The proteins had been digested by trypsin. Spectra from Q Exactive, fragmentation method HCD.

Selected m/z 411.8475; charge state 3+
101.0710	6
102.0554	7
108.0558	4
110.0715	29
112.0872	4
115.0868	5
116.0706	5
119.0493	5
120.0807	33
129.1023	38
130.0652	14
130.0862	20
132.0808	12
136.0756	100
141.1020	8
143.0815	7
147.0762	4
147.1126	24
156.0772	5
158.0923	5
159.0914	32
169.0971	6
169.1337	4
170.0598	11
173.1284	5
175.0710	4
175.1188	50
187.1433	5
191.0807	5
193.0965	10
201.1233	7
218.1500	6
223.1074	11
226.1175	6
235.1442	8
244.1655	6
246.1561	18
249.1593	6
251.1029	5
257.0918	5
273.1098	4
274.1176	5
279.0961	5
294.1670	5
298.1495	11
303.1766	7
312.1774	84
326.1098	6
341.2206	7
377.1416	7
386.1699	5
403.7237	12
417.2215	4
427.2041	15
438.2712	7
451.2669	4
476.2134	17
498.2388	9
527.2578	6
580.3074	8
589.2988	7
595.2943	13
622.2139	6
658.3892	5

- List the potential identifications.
  WSSYDPAN(+0.98)HR
ID confidence: 99%

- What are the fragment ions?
  - y1, 175.1188
- y2, 312.1774
- y3, 427.2041
- y4, 498.2388
- y5, 595.2943
- y5^2+, 298.1495
- b2, 274.1176
- y1-NH3, 158.0923
- y2-H2O, 294.1670
- PA-CO internal, 141.1020
- SS-CO internal, 147.0762
- PA internal, 169.0971
- SS internal, 175.0710
- SY-CO internal, 223.1074
- SY internal, 251.1029
- YD internal, 279.0961
- Imm-H, 110.0715
- Imm-R-NH3, 112.0872
- Imm-Y, 136.0756
- Imm-W, 159.0914